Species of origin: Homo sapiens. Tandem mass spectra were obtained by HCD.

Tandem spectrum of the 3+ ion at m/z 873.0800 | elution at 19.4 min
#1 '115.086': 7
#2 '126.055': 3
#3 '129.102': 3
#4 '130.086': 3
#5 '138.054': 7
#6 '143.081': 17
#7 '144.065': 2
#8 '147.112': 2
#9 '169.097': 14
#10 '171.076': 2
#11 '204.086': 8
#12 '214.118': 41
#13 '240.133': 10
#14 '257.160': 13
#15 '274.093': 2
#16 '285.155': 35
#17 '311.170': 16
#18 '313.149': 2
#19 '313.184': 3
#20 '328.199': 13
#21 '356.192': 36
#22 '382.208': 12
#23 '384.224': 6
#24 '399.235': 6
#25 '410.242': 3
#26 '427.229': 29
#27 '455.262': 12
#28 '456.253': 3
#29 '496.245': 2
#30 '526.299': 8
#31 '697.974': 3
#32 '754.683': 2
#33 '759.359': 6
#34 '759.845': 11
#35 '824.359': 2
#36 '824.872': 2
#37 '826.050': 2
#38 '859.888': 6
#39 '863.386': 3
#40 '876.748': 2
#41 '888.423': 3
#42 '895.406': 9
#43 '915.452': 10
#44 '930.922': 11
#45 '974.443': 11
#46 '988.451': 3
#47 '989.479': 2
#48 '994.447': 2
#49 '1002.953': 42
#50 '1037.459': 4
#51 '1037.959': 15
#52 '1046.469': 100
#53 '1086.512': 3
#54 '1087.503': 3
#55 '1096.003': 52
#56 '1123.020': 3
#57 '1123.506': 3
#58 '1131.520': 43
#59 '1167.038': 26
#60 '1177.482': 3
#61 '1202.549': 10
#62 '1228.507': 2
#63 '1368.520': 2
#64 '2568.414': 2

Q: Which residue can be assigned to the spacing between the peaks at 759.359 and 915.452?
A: Between the peaks lies a gap of 156.093, matching arginine (R), for which the residue mass is 156.101.

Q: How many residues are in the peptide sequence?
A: Length: 27 residues.

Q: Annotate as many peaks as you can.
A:
- y7, 759.359
- y8 +R, 915.452
- y13++, 759.845
- y15++ +AE, 859.888
- y16++ +A, 895.406
- y17++ +A, 930.922
- y18++ +S, 974.443
- y19++ +G, 1002.953
- y20++ +S, 1046.469
- y21++ +V, 1096.003
- y22++ +A, 1131.520
- y23++ +A, 1167.038
- y24++ +A, 1202.549
- b2 +AA, 143.081
- b3 +A, 214.118
- b4 +A, 285.155
- b5 +A, 356.192
- b6 +A, 427.229
- b7 +V, 526.299
- y19-NH3++, 994.447
- y20-H2O++, 1037.459
- y20-NH3++, 1037.959
- a2, 115.086
- a4, 257.160
- a5, 328.199
- a6, 399.235

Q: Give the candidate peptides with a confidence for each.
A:
* AAAAAAVSGSAAAEAKEC(cam)DRPC(cam)VNGGR | confident

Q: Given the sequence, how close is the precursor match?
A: m/z (calc) = 873.0784; error = +1.9 ppm.